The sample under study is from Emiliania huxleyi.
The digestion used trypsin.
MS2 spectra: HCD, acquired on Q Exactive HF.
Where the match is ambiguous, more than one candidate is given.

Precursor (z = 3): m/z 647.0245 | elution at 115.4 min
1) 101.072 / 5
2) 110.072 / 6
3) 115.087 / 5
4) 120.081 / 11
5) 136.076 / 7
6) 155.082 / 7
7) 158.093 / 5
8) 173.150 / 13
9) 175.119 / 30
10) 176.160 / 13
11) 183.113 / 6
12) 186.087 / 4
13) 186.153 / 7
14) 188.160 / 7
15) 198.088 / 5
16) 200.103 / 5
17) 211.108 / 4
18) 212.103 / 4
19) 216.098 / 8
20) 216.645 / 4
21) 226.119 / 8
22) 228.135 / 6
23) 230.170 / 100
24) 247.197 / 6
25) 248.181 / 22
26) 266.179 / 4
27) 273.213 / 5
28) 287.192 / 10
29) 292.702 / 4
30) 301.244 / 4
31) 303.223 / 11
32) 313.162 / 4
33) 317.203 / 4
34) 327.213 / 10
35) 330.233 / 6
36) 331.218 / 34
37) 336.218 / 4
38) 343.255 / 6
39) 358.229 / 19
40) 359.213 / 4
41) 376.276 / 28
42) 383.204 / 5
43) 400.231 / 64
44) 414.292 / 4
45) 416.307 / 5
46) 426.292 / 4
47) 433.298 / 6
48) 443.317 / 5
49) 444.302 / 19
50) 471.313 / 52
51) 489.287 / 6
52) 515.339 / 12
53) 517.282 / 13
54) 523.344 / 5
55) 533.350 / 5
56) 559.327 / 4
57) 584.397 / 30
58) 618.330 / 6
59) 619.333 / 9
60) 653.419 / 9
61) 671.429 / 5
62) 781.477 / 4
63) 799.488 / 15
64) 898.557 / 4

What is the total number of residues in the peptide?
It has 18 residues.

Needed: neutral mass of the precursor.
Computed: 1938.052 Da. Method: (m/z − 1.00728) × 3.

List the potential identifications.
  [TMT6plex]-GALLSQVQAGGAAADPQR (confidence 99%)

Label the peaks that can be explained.
101.072 = immonium Q, 158.093 = y(1)-NH3, 175.119 = y(1), 186.087 = internal AGG, 200.103 = internal GAA, 230.170 = tag ion, 287.192 = b(1), 330.233 = a(2), 358.229 = b(2), 383.204 = y(3)-NH3, 400.231 = y(3), 443.317 = a(3), 471.313 = b(3), 584.397 = b(4), 653.419 = b(5)-H2O, 671.429 = b(5), 781.477 = b(6)-H2O, 799.488 = b(6), 898.557 = b(7)

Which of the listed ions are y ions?
y1 and y3.

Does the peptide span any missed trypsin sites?
It has none.